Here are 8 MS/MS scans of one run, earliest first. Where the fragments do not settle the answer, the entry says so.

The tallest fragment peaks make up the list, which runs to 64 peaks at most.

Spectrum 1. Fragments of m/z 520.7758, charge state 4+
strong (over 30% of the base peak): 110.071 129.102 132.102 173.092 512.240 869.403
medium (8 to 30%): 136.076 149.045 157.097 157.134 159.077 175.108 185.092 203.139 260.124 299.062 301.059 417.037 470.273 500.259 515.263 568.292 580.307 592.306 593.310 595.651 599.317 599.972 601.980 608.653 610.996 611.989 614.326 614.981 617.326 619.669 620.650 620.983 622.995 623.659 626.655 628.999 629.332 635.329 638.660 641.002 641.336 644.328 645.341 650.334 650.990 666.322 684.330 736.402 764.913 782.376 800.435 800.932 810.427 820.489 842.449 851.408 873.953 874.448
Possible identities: {"RLKMYKHSNNKAM(ox)TTGAI": "60%"}
Measured neutral mass: 2079.074 Da
Fragment annotation:
* 110.071 = immonium H
* 132.102 = y1+
* 136.076 = immonium Y
* 203.139 = y2+
* 260.124 = TTG internal
* 470.273 = b7-H2O++
* 626.655 = b16+++
* 650.334 = b17+++
* 736.402 = b12++
* 820.489 = b6+

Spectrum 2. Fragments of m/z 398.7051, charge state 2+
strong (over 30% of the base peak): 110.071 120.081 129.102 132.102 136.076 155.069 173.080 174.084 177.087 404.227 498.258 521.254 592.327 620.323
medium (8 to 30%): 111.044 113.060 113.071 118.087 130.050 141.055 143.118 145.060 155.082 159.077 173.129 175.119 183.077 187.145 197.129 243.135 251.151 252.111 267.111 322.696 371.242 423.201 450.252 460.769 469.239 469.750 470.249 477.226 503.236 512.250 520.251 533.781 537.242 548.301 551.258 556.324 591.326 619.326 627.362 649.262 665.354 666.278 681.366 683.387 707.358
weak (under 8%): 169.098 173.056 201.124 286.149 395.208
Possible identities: no peptide assigned
Measured neutral mass: 795.396 Da

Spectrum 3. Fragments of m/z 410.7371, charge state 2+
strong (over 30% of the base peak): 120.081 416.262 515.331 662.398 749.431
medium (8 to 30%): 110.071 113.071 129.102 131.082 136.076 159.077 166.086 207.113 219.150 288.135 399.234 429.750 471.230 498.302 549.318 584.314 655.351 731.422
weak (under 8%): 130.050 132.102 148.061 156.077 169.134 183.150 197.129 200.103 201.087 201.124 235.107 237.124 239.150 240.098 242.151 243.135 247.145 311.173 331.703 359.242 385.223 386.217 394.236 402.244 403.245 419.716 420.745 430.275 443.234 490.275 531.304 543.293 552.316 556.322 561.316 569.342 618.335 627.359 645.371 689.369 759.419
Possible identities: {"ASFVRQL": "90%"}
Theoretical neutral mass: 819.4603 Da; Error: -0.8 ppm; Backbone bonds with an ion: 6 of 6; Measured neutral mass: 819.460 Da
Fragment annotation:
* 120.081 = immonium F
* 131.082 = a2+
* 132.102 = y1+
* 159.077 = b2+
* 207.113 = SF-CO internal
* 219.150 = FV-CO internal
* 235.107 = SF internal
* 242.151 = y2-H2O+
* 243.135 = y2-NH3+
* 247.145 = FV internal
* 288.135 = b3-H2O+
* 331.703 = y5++
* 399.234 = y3-NH3+
* 403.245 = FVR internal
* 416.262 = y3+
* 490.275 = SFVR internal
* 498.302 = y4-NH3+
* 515.331 = y4+
* 531.304 = FVRQ internal
* 561.316 = b5+
* 645.371 = y5-NH3+
* 662.398 = y5+
* 689.369 = b6+
* 731.422 = y6-H2O+
* 749.431 = y6+

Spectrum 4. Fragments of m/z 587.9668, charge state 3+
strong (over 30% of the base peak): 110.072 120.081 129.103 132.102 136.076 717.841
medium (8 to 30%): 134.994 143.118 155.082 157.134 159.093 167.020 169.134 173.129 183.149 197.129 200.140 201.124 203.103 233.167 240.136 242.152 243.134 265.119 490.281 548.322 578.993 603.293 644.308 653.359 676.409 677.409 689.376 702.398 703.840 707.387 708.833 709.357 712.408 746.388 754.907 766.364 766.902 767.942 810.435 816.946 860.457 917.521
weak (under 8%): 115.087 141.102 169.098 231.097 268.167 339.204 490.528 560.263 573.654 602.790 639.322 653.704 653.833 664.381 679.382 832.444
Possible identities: {"YEKRFGPYYTEPVI": "65%"}
Measured neutral mass: 1760.879 Da
Fragment annotation:
* 120.081 = immonium F
* 132.102 = y1+
* 136.076 = immonium Y
* 265.119 = a2+
* 602.790 = b9++
* 603.293 = b9++ 13C
* 644.308 = b10-H2O++
* 708.833 = b11-H2O++
* 717.841 = b11++
* 766.364 = b12++
* 860.457 = b7-H2O+

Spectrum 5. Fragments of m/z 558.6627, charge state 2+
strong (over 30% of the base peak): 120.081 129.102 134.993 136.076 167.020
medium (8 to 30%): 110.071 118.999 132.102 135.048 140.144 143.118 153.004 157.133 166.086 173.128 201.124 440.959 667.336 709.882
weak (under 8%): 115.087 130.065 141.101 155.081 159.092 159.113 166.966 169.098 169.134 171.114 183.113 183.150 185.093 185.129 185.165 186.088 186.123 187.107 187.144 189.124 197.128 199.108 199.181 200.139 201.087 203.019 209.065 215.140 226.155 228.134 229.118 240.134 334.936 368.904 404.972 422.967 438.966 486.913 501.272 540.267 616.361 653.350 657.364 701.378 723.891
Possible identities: no confident match
Measured neutral mass: 1115.311 Da

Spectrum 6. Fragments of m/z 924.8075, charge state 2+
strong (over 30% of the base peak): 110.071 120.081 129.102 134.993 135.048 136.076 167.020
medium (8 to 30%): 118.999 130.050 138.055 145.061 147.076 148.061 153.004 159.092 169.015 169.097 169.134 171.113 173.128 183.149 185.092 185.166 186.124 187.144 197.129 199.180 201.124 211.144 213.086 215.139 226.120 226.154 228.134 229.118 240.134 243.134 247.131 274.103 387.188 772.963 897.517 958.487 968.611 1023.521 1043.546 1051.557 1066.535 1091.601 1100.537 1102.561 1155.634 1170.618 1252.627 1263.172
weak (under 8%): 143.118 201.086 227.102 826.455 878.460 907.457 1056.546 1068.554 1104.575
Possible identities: unassigned
Measured neutral mass: 1847.600 Da

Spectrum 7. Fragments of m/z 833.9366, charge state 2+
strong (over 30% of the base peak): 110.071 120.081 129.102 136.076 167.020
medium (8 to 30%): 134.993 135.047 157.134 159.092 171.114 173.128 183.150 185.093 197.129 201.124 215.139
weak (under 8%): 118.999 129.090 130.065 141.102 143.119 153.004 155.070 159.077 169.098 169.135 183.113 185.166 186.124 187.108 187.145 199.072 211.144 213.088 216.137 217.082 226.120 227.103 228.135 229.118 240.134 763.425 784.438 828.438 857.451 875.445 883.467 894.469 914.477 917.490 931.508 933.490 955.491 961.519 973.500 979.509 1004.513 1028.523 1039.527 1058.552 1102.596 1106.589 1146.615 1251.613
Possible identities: none found
Measured neutral mass: 1665.859 Da

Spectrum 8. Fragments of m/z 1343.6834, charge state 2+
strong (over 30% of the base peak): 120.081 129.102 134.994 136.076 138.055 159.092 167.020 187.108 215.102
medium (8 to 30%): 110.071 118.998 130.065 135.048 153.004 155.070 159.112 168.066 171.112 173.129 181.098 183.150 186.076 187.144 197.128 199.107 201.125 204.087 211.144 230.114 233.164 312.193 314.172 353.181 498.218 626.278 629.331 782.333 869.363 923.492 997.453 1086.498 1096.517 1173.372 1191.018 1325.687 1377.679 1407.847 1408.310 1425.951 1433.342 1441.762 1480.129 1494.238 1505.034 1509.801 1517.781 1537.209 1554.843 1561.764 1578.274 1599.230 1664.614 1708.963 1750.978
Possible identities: no confident match
Measured neutral mass: 2685.352 Da

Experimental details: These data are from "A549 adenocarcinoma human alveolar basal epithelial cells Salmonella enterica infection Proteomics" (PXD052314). The study covers Escherichia coli and Homo sapiens. Sample details: strain: A549; material: cells. A protease was not used on the sample before the peptides were measured. MS instrument: Orbitrap Exploris 480 | fragmentation: HCD.